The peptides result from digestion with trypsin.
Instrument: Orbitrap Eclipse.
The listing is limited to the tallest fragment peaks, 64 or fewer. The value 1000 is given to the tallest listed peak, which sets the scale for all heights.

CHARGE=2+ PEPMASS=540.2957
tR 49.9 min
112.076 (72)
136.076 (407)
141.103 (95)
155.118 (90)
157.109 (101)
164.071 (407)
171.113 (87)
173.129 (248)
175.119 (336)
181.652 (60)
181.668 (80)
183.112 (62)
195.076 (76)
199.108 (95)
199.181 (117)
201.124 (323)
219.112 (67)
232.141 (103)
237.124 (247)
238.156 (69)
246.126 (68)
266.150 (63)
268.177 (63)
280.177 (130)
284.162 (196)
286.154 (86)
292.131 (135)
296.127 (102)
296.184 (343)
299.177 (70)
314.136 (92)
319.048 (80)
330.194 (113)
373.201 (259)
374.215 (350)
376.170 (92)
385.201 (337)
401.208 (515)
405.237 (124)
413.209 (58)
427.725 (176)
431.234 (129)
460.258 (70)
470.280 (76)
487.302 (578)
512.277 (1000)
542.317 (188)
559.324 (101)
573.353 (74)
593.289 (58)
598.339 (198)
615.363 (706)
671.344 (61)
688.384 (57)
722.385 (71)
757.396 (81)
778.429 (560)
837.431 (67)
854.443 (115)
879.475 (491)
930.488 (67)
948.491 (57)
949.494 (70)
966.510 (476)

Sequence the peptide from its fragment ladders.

The precursor appears at m/z 540.2957 with charge 2+; its neutral mass is 1078.577 Da.

y ladder (C-terminus first), start = water + proton (19.018):
y1 175.119: +156.101 = R
y3 374.215: +199.096 = maybe A + Q; order not shown
y4 487.302: +113.087 = L/I
y5 615.363: +128.061 = Q
y6 778.429: +163.066 = Y
y7 879.475: +101.046 = T
y8 966.510: +87.035 = S
How far from the last y ion to MH+? 113.07 = L/I

b ladder, read from the N-terminal end, beginning with a proton (1.007):
b2 201.124: +200.117 = maybe L/I + S, or T + V; order not shown
b 593.289: +392.165 = a gap that this step does not resolve

So far the sequence reads LSTYQL[199.096 Da]R, with masses in place of the unread parts. Each L may be isoleucine.

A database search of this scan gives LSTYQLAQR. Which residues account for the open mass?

AQ weighs 199.096, for the gap of 199.096.
Its calculated mass is 1078.577 Da, and the precursor gives 1078.577.

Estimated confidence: 99%
Peak identities: 175.119 y1, 374.215 y3, 487.302 y4, 615.363 y5, 778.429 y6, 879.475 y7, 966.510 y8, 201.124 b2, 593.289 b5, 157.109 y1-18, 286.154 y2-17, 470.280 y4-17, 598.339 y5-17, 431.234 y7-18(2+), 948.491 y8-18, 949.494 y8-17, 183.112 b2-18, 284.162 b3-18, 688.384 b6-18, 173.129 a2, 292.131 internal-YQ, 136.076 imm. Y